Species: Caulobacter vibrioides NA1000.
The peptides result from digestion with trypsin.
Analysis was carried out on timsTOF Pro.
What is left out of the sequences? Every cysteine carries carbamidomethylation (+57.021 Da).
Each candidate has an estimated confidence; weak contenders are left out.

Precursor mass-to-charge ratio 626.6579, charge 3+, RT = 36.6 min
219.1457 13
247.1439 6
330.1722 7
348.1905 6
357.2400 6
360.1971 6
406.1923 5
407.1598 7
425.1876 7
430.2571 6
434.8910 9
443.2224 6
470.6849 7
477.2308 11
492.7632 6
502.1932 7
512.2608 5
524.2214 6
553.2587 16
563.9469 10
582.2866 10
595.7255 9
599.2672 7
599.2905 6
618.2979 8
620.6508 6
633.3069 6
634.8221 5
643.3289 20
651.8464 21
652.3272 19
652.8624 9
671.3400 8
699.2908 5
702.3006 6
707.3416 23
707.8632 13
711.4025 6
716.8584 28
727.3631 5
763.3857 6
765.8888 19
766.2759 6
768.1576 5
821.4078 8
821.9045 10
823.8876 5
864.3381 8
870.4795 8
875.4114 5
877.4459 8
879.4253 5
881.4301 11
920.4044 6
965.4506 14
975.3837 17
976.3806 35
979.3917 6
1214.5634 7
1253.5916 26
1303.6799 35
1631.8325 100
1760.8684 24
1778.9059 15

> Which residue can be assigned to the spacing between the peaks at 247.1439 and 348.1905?
With a residue mass of 101.0477, threonine (T) matches the gap of 101.0466.

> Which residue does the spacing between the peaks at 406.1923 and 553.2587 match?
The residue matching the gap of 147.0664 is phenylalanine (F), residue mass 147.0684.

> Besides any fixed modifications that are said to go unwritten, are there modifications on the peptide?
The answer is no.

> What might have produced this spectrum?
VFTVEPAKENPLFGSDK - 0.99

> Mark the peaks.
219.1457 [a2], 247.1439 [b2], 348.1905 [b3], 406.1923 [y4], 443.2224 [int. AKEN], 477.2308 [int. FTVE], 492.7632 [b9-NH3^2], 553.2587 [y5], 620.6508 [parent-H2O^3], 643.3289 [y12-NH3^2], 651.8464 [y12^2], 707.3416 [y13-H2O^2], 763.3857 [y7], 765.8888 [y14^2], 877.4459 [y8], 881.4301 [y16-NH3^2], 1631.8325 [y15], 1760.8684 [y16-H2O], 1778.9059 [y16]

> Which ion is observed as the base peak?
It is y15 at m/z 1631.8325: the last 15 residues (TVEPAKENPLFGSDK), charge 1+.